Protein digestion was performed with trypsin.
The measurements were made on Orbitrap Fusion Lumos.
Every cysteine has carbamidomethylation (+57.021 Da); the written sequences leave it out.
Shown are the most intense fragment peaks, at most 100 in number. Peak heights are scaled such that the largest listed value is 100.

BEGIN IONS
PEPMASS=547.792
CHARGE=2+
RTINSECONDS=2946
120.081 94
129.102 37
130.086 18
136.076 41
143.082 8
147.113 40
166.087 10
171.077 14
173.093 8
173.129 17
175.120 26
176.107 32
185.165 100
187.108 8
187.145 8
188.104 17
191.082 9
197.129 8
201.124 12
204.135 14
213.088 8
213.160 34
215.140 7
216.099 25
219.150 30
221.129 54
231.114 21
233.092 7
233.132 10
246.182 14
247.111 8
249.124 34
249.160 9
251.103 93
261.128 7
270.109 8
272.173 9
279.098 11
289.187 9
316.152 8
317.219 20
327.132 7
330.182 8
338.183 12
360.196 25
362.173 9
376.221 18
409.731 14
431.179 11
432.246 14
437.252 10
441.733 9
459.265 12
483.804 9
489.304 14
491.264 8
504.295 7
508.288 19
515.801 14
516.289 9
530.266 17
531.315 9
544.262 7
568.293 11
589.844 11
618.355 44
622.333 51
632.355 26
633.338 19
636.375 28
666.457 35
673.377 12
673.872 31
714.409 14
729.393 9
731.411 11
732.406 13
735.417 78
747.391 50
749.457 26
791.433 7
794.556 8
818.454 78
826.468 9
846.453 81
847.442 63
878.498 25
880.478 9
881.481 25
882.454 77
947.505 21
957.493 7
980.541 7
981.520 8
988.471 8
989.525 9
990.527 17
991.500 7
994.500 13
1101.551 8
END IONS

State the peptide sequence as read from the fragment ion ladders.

With m/z 547.792 and charge 2+, the precursor has a neutral mass of 1093.569 Da.

We read the y series from the C-terminus, starting from water plus a proton (19.018):
y1 147.113: +128.095 = K
y2 204.135: +57.022 = G
y3 317.219: +113.084 = L/I
y4 432.246: +115.027 = D
y5 531.315: +99.069 = V
y7 747.391: +216.076 = possibly D + T, or E + S (order not shown)
y8 846.453: +99.062 = V
y9 947.505: +101.052 = T
Subtracting the last y ion from MH+: 147.07 = F

These singly charged ions give only part of the sequence: FTV(216.076 Da)VDLGK. L = Leu or Ile.

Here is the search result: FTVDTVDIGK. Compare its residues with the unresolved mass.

- DT: calculated 216.075, observed 216.076
Peptide mass: 1093.566 Da (calculated).

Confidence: 0.99
Peak identities: 120.081 (immonium F); 129.102 (y1-H2O); 130.086 (y1-NH3); 147.113 (y1); 187.108 (y2-NH3); 204.135 (y2); 221.129 (a2); 231.114 (b2-H2O); 249.124 (b2); 316.152 (TVD internal); 317.219 (y3); 330.182 (b3-H2O); 431.179 (DTVD internal); 432.246 (y4); 531.315 (y5); 747.391 (y7); 846.453 (y8); 947.505 (y9)